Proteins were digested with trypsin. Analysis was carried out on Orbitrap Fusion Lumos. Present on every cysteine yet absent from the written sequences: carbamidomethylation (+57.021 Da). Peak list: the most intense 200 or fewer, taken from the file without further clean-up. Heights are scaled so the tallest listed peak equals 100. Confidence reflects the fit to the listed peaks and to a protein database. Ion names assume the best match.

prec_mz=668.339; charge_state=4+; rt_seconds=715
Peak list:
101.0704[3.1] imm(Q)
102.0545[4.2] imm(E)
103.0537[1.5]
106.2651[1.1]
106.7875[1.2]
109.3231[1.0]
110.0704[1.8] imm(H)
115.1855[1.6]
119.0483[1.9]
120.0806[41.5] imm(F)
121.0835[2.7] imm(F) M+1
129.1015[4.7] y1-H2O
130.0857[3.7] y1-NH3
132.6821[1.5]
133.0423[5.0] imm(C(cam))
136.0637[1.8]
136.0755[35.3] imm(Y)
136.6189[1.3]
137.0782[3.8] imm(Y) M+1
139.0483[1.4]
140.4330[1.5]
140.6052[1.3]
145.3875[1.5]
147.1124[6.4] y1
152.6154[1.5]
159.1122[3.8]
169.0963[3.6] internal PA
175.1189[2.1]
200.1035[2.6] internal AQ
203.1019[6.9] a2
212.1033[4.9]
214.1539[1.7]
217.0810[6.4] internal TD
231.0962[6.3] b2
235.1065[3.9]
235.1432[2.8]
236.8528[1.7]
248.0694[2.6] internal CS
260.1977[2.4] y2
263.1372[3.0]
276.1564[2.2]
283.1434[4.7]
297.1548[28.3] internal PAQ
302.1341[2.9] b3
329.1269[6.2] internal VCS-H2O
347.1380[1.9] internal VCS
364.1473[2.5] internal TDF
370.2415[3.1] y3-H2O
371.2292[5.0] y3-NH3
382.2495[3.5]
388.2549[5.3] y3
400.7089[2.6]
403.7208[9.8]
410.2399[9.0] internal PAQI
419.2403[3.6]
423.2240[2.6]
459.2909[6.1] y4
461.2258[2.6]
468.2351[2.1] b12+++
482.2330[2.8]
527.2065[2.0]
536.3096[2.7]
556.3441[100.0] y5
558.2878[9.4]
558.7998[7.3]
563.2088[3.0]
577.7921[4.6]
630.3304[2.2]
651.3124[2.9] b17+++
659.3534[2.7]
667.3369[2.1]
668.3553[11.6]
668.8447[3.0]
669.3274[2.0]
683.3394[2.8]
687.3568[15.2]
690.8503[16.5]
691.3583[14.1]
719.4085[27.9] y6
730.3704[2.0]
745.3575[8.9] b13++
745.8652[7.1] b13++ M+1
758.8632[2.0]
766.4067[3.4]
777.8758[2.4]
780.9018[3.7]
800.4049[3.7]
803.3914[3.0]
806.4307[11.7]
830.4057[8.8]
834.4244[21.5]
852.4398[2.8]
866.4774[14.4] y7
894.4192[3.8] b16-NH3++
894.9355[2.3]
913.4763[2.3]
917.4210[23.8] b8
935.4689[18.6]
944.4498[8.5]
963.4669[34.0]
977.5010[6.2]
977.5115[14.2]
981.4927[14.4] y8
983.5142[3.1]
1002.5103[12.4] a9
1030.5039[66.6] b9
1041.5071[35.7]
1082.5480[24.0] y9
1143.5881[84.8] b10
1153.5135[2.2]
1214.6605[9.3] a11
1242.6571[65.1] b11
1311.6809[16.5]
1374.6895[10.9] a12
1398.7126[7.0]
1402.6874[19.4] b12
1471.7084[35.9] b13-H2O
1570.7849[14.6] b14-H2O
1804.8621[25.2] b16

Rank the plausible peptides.
TEALNHHNLLVCSVTDFYPAQIK
Chance of being right: 99%
Runners-up: -

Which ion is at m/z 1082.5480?
The ion observed at m/z 1082.5480 is y9. It represents the last 9 residues (TDFYPAQIK), charge 1+.